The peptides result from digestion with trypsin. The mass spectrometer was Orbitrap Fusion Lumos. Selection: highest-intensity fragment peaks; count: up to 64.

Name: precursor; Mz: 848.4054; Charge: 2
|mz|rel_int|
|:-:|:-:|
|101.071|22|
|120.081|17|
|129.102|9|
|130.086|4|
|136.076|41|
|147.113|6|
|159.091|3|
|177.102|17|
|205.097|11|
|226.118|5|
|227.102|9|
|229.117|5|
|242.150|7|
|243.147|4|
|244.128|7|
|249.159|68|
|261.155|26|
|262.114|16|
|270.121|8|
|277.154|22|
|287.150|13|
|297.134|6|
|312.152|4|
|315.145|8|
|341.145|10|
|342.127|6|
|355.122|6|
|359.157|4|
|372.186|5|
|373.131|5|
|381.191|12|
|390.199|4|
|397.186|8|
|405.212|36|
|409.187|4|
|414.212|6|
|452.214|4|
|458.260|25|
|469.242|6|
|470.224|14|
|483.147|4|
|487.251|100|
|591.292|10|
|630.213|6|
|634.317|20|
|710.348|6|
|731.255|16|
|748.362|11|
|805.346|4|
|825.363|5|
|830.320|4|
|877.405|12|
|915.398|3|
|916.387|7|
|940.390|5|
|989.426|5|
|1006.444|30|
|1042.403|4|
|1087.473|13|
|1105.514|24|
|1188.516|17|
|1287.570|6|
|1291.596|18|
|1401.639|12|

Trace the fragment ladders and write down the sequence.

Precursor record: m/z 848.4054 | charge 2+ | neutral mass 1694.796 Da.

y-ion series, C-terminus onward, starting at 19.018 (water plus a proton):
y1 147.113: +128.095 = K
y2 261.155: +114.042 = N
y3 390.199: +129.044 = E
y4 487.251: +97.052 = P
y5 634.317: +147.066 = F
y6 748.362: +114.045 = N
y7 877.405: +129.043 = E
y8 1006.444: +129.039 = E
y9 1105.514: +99.070 = V
y10 1291.596: +186.082 = W
Beyond the last y ion, up to the whole peptide (MH+): 404.21 = a gap, not read here

Beginning at a proton (1.007), read the b ions from the N-terminus:
b2 277.154: +276.147 = a gap that fits L/I + Y (order open)
b3 405.212: +128.058 = Q
b4 591.292: +186.080 = W

Sequence with mass gaps: [gap 276.147]QWVEENFPENK.

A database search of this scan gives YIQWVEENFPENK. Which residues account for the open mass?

- YI: calculated 276.147, observed 276.147
Peptide mass: 1694.794 Da (calculated).

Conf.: confident, 99%
Assigned peaks:
m/z 101.07: imm(Q)
m/z 120.08: imm(F)
m/z 129.10: y1-H2O
m/z 130.09: y1-NH3
m/z 136.08: imm(Y)
m/z 147.11: y1
m/z 159.09: imm(W)
m/z 227.10: int. PE
m/z 229.12: int. VE
m/z 242.15: int. IQ
m/z 243.15: y2-H2O
m/z 244.13: y2-NH3
m/z 249.16: a2
m/z 261.16: y2
m/z 277.15: b2
m/z 287.15: int. QW-CO
m/z 315.15: int. QW
m/z 341.15: int. PEN
m/z 372.19: y3-H2O
m/z 390.20: y3
m/z 405.21: b3
m/z 414.21: int. QWV
m/z 469.24: y4-H2O
m/z 470.22: y4-NH3
m/z 487.25: y4
m/z 591.29: b4
m/z 634.32: y5
m/z 748.36: y6
m/z 877.41: y7
m/z 989.43: y8-NH3
m/z 1006.44: y8
m/z 1105.51: y9
m/z 1291.60: y10
m/z 1401.64: y11-H2O